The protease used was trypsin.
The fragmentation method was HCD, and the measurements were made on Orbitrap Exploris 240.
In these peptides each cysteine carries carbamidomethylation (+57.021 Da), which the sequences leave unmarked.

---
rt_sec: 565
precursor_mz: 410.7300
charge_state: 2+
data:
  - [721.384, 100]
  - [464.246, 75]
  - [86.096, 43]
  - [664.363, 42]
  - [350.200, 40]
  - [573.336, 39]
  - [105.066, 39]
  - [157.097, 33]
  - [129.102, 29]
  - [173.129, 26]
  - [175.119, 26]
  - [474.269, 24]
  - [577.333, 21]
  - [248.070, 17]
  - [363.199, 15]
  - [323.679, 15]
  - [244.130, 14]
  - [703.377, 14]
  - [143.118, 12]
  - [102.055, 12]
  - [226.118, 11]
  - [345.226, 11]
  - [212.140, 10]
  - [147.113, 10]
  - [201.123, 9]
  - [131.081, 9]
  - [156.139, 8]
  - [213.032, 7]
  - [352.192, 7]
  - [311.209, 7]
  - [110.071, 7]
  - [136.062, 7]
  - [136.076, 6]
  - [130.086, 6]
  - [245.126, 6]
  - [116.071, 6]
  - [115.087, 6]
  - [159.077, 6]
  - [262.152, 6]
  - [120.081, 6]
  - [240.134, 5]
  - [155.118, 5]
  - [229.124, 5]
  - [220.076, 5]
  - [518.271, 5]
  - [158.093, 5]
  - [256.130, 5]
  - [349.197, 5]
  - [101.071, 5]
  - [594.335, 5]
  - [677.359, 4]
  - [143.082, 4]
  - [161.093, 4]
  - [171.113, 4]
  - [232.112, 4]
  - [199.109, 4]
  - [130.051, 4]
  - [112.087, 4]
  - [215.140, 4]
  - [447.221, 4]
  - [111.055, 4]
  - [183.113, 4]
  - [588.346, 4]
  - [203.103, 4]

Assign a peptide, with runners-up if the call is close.
1) VGSITTSR [very high]

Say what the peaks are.
y1 = 175.12 | y2 = 262.15 | y3 = 363.20 | y4 = 464.25 | y5 = 577.33 | y6 = 664.36 | y7 = 721.38 | b2 = 157.10 | b3 = 244.13 | y1-NH3 = 158.09 | y2-NH3 = 245.13 | y4-NH3 = 447.22 | y6-H2O++ = 323.68 | y7-H2O = 703.38 | y7-H2O++ = 352.19 | b3-H2O = 226.12 | a2 = 129.10 | int SI-CO = 173.13 | int SI-H2O = 183.11 | int SI = 201.12 | int TT = 203.10 | int IT = 215.14 | immonium L/I = 86.10 | immonium R-NH3 = 112.09

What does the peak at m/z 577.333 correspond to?
The identity of the m/z 577.333 peak is y5: the last 5 residues (ITTSR), charge 1+.

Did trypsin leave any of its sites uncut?
No missed sites.

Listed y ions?
y1, y2, y3, y4, y5, y6 and y7.

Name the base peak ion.
m/z 721.384 is due to y7, that is, the last 7 residues (GSITTSR), charge 1+.